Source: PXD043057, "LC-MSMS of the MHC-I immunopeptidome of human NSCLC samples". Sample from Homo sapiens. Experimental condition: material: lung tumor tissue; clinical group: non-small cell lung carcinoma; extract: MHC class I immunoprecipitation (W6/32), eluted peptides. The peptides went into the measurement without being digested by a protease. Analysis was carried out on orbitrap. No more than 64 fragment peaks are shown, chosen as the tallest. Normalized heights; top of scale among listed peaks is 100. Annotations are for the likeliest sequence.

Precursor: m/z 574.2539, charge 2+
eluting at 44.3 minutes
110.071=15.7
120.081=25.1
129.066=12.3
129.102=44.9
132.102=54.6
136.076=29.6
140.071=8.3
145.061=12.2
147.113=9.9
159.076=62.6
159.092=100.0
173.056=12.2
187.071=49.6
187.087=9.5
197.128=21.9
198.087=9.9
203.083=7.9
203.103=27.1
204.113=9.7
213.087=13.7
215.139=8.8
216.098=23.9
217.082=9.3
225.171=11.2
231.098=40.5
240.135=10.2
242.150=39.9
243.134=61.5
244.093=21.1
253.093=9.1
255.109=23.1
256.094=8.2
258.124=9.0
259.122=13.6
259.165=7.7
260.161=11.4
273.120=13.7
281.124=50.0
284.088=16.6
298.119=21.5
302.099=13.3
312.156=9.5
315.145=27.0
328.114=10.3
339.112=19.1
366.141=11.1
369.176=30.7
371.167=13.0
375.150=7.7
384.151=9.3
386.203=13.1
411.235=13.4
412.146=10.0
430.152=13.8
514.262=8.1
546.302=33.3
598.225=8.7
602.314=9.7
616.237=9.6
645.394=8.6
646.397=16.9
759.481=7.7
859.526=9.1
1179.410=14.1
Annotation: 132.102 (y1 +L), 260.161 (y2 +Q), 187.071 (b2 +GE), 302.099 (b3 +D), 430.152 (b5 +GA), 616.237 (b6 +W), 242.150 (y2-H2O), 243.134 (y2-NH3), 386.203 (y4-H2O), 514.262 (y5-H2O), 284.088 (b3-H2O), 412.146 (b5-H2O), 598.225 (b6-H2O), 159.076 (a2), 244.093 (int(DGA)), 255.109 (int(QGS-H2O)), 273.120 (int(QGS)), 315.145 (int(GAW)), 159.092 (imm(W))
Sequence: GEDGAWQGSQL
Confidence: very strong
Modifications: none; Elemental formula: C48H70N14O19; Error: -0.8 ppm; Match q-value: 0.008; Observed mass: 1146.493 Da; Residues whose order the peaks leave open: G1-E2, G4-A5, Q7-S9